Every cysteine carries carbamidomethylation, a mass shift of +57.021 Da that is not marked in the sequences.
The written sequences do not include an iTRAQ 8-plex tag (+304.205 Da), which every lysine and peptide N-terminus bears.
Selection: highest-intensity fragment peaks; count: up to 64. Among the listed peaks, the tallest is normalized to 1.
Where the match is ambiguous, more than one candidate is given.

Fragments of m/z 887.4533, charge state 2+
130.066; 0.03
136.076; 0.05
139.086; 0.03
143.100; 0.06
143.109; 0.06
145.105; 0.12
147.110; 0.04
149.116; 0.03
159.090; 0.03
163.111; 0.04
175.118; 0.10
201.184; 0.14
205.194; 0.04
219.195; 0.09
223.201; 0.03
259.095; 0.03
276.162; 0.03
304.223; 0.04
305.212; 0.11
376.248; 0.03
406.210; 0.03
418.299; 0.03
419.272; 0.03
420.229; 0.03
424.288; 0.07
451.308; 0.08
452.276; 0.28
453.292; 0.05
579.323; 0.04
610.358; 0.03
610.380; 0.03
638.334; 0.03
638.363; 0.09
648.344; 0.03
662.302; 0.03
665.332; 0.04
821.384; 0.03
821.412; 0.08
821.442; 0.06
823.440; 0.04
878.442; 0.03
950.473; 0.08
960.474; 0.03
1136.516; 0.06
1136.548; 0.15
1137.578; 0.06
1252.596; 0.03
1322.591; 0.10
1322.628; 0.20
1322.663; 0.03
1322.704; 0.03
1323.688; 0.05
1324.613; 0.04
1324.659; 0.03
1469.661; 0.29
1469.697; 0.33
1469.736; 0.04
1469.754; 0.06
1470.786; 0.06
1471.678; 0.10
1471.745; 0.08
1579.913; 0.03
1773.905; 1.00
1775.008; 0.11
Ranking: {"FWWENQGVFTR": "99%"}
Elemental formula: C78[13C]7H116N21[15N]O20; Monoisotopic mass: 1772.8941 Da; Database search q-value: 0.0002; Measured neutral mass: 1772.892 Da; Order taken from the database: N5-Q6, V8-F9
Fragment ions:
130.066; 0.03 ?
136.076; 0.05 ?
139.086; 0.03 ?
143.100; 0.06 ?
143.109; 0.06 ?
145.105; 0.12 ?
147.110; 0.04 ?
149.116; 0.03 ?
159.090; 0.03 Imm-W
163.111; 0.04 ?
175.118; 0.10 y1
201.184; 0.14 ?
205.194; 0.04 ?
219.195; 0.09 ?
223.201; 0.03 ?
259.095; 0.03 ?
276.162; 0.03 y2
304.223; 0.04 ?
305.212; 0.11 tag ion
376.248; 0.03 ?
406.210; 0.03 y3-NH3
418.299; 0.03 ?
419.272; 0.03 ?
420.229; 0.03 ?
424.288; 0.07 a1
451.308; 0.08 ?
452.276; 0.28 b1
453.292; 0.05 ?
579.323; 0.04 y5
610.358; 0.03 a2
610.380; 0.03 ?
638.334; 0.03 ?
638.363; 0.09 b2
648.344; 0.03 ?
662.302; 0.03 ?
665.332; 0.04 ?
821.384; 0.03 ?
821.412; 0.08 y7
821.442; 0.06 ?
823.440; 0.04 ?
878.442; 0.03 prec-H2O 2+
950.473; 0.08 y8
960.474; 0.03 ?
1136.516; 0.06 ?
1136.548; 0.15 y9
1137.578; 0.06 ?
1252.596; 0.03 b7
1322.591; 0.10 ?
1322.628; 0.20 y10
1322.663; 0.03 ?
1322.704; 0.03 ?
1323.688; 0.05 ?
1324.613; 0.04 ?
1324.659; 0.03 ?
1469.661; 0.29 ?
1469.697; 0.33 ?
1469.736; 0.04 ?
1469.754; 0.06 ?
1470.786; 0.06 ?
1471.678; 0.10 ?
1471.745; 0.08 ?
1579.913; 0.03 ?
1773.905; 1.00 prec
1775.008; 0.11 ?

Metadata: Derived from Felis catus. Recorded for this sample: time: 7 days post-infection. Digested with trypsin. Acquired on TripleTOF 5600.